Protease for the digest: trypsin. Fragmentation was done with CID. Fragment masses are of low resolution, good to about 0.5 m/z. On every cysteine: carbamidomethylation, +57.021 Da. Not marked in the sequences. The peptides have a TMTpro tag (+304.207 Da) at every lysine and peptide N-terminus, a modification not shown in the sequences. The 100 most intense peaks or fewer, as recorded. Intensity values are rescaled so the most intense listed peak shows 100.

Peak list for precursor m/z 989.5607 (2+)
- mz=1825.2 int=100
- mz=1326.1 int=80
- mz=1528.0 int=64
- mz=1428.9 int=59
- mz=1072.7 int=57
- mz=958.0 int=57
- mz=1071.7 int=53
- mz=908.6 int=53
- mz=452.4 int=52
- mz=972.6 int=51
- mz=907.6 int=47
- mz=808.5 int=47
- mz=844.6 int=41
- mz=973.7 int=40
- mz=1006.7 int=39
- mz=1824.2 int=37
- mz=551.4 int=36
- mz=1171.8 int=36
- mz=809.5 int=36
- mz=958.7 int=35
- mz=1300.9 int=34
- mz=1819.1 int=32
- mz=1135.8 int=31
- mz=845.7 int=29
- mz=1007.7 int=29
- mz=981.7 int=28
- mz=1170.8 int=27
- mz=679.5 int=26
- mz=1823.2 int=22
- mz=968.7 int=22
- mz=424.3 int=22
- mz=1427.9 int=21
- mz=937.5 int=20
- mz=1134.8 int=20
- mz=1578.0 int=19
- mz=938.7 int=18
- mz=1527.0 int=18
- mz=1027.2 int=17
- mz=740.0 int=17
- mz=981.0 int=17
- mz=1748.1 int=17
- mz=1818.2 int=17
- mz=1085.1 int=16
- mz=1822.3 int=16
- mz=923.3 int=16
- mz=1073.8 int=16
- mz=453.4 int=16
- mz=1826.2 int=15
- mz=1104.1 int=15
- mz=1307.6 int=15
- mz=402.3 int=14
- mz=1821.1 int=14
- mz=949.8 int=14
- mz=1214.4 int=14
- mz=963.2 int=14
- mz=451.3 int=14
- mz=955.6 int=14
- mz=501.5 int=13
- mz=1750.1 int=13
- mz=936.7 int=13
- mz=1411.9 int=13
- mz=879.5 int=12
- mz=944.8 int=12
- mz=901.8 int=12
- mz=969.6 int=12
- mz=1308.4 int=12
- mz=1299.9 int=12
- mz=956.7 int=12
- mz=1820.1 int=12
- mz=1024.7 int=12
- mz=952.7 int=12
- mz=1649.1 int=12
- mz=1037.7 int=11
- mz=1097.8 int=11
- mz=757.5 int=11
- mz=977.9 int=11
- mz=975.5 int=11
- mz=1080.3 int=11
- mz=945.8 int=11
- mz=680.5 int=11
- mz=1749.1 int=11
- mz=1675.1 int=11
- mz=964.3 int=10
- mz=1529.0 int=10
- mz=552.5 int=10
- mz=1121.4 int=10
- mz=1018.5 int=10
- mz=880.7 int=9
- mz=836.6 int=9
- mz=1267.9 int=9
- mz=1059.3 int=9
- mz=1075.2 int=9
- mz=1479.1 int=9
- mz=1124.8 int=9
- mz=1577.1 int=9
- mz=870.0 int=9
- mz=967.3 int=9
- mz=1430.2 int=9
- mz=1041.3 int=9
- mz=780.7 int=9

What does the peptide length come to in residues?
It contains 15 residues.

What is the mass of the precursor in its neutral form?
In daltons, 1977.107, from (m/z − 1.00728) × 2.

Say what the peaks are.
402.3 → y(4)
501.5 → y(5)
757.5 → y(7)
844.6 → y(8)
972.6 → y(9)
1071.7 → y(10)
1170.8 → y(11)
1427.9 → y(13)
1527.0 → y(14)
452.4 → b(1)
551.4 → b(2)
679.5 → b(3)
808.5 → b(4)
907.6 → b(5)
1006.7 → b(6)
1134.8 → b(7)
1577.1 → b(11)
955.6 → y(9)-NH3
424.3 → a(1)
879.5 → a(5)
453.4 → b(1) M+1
552.5 → b(2) M+1
680.5 → b(3) M+1
973.7 → y(9) M+1
1007.7 → b(6) M+1

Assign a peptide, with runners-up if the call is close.
FVQEVVQSQQVAVGR
Est. probability: 99%

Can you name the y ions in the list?
y4, y5, y7, y8, y9, y10, y11, y13 and y14.

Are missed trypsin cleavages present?
Zero.

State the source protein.
Rho guanine nucleotide exchange factor 1 (ARHGEF1, Q92888), residues 138 to 152.

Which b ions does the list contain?
b1, b2, b3, b4, b5, b6, b7 and b11.